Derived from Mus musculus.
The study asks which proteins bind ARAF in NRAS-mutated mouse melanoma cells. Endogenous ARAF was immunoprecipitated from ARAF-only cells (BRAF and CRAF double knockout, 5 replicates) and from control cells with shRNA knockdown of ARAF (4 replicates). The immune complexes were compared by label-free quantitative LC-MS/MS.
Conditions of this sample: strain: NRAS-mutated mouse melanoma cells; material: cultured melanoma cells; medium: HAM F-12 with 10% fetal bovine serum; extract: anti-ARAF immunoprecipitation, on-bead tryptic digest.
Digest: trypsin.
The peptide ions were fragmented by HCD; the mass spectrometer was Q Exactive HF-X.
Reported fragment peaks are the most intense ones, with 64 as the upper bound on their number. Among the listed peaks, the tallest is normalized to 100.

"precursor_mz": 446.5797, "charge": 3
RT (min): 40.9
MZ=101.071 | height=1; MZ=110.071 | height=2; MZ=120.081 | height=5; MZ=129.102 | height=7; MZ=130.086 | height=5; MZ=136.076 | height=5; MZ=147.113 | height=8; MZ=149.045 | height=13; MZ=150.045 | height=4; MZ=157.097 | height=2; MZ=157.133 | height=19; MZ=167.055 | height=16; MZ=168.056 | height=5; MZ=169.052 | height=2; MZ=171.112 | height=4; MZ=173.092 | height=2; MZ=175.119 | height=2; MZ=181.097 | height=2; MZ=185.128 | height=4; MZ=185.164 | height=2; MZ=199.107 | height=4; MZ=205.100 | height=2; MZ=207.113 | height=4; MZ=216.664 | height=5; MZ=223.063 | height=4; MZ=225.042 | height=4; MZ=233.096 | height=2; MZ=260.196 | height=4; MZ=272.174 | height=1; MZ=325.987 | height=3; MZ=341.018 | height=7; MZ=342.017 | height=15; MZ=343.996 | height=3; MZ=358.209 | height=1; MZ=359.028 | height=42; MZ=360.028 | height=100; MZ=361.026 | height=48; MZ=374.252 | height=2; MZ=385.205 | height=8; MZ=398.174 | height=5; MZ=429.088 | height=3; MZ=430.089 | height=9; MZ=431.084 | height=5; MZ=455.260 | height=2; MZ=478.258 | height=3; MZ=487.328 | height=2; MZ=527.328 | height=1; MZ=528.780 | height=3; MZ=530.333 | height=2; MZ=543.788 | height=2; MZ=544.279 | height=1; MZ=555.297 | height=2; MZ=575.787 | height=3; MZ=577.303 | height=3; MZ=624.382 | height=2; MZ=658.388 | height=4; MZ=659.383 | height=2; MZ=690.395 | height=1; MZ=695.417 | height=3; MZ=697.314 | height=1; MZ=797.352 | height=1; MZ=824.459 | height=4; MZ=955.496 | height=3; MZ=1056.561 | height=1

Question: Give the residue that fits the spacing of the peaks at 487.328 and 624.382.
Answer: The interval measures 137.054 and matches histidine (H), residue mass 137.059.

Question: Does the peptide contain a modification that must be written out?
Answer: Modifications to report: none.

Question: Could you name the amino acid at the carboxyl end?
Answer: Lysine (K).

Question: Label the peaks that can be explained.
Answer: 147.113 -> y1 +K; 260.196 -> y2 +I; 487.328 -> y4 +QV; 624.382 -> y5 +H; 695.417 -> y6 +A; 824.459 -> y7 +E; 955.496 -> y8 +M; 478.258 -> y8^2+; 1056.561 -> y9 +T; 528.780 -> y9^2+; 577.303 -> y10^2+ +P; 385.205 -> y10^3+; 185.128 -> b2 +AL; 129.102 -> y1-H2O; 130.086 -> y1-NH3; 157.133 -> a2; 101.071 -> imm(Q); 110.071 -> imm(H)

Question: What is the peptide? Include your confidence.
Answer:
- ALPTMEAHQVIK [99%]